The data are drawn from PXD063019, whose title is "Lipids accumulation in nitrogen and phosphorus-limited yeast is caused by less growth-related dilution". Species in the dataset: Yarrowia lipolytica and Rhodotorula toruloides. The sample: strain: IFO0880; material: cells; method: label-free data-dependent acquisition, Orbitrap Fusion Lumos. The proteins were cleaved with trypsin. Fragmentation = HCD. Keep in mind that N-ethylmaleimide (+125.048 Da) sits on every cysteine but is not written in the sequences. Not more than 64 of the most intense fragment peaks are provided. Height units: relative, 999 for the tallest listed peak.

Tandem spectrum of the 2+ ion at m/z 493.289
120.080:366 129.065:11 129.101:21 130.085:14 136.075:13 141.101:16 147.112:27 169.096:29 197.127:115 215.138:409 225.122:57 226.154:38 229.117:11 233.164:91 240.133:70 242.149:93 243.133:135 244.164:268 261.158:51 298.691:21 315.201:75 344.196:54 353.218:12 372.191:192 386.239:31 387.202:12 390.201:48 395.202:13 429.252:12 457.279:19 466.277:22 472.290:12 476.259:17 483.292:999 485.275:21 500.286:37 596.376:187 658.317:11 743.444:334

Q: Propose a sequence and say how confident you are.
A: ELFLPAAPK
Certainty: very high, 99%
Alternatives: n/a

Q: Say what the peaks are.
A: 120.080: immonium F, 129.101: y1-18, 130.085: y1-17, 141.101: PA-28 internal, 147.112: y1, 169.096: PA internal, 215.138: a2, 225.122: b2-18, 226.154: y2-18, 233.164: LF-28 internal, 240.133: PAA internal, 242.149: y5(2+), 243.133: b2, 244.164: y2, 261.158: LF internal, 298.691: y6(2+), 315.201: y3, 353.218: LPAA internal, 372.191: b3-18, 386.239: y4, 390.201: b3, 429.252: FLPA internal, 483.292: y5, 485.275: b4-18, 596.376: y6, 743.444: y7

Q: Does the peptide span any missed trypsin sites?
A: None were missed.

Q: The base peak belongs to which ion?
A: The identity of the m/z 483.292 peak is y5: the last 5 residues (PAAPK), charge 1+.

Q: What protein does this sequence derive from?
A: Condensin complex subunit 2 (RHTO0S_29e01090g, A0A061BI72, Rhodotorula toruloides), residues 523 to 531 (other genes whose proteins hold it: 1).

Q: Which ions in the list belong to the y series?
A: y1, y2, y3, y4, y5, y6 and y7.